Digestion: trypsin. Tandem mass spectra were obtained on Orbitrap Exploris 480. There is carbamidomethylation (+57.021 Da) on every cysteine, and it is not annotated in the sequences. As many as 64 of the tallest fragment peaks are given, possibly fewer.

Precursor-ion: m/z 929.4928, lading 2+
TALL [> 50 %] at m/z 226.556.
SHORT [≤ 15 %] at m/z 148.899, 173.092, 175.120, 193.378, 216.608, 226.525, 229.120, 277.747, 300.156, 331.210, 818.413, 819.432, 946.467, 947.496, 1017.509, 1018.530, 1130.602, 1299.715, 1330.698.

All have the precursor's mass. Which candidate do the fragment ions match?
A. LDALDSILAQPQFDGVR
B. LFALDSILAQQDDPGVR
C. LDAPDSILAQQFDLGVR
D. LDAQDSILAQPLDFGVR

Choose A, LDALDSILAQPQFDGVR. How many b and y ions match? 9 for A, 2 for B, 4 for C and 4 for D.

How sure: very strong
Peak annotations: y1 = 175.120, b2 = 229.120, b3 = 300.156, y3 = 331.210, y7 = 818.413, y8 = 946.467, y9 = 1017.509, y10 = 1130.602, y12 = 1330.698